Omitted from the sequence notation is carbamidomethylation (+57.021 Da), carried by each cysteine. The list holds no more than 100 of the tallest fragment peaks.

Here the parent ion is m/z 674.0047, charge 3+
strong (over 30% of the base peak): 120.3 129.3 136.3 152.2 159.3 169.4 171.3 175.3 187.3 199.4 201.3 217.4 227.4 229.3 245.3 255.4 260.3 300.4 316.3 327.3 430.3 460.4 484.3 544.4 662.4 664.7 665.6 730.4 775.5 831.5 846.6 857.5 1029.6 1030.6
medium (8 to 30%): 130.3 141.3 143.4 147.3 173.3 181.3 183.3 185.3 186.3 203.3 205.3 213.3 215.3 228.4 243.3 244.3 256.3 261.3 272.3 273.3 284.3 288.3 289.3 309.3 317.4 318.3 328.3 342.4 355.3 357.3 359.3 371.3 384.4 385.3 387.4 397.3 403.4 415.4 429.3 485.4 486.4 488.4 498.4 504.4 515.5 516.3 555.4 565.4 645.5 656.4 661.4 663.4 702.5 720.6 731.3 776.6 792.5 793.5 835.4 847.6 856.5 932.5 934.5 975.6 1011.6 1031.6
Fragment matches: 175.3 -> y1, 272.3 -> y2, 359.3 -> y3, 430.3 -> y4, 544.4 -> y5, 730.4 -> y6, 831.5 -> y7, 932.5 -> y8, 1029.6 -> y9, 515.5 -> y9(2+), 229.3 -> b2, 342.4 -> b3, 793.5 -> b6, 201.3 -> a2, 136.3 -> imm Y, 159.3 -> imm W, 1030.6 -> y9 isotope
Top hit: IDLYQCVVPTTWNASPR (confident, 99%)
Theoretical neutral mass: 2018.9884 Da | Precursor error: +1.9 ppm | Matched intensity: 24% | Cleavages seen: 12 of 16 | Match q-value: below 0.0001 | From protein: Hydrogenase-1 large chain (hyaB, P0ACD8) | Residues: 523-539 | Organism: Escherichia coli

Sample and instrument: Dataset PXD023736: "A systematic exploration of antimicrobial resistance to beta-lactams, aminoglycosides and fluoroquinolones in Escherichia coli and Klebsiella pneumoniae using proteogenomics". The analysed material came from Escherichia coli. Sample conditions: material: cell pellet; medium: Mueller-Hinton II broth; time: overnight culture. The peptides come from proteins digested with trypsin. Data were collected with HCD fragmentation on Orbitrap Fusion Lumos. Fragment m/z values are accurate only to about 0.5.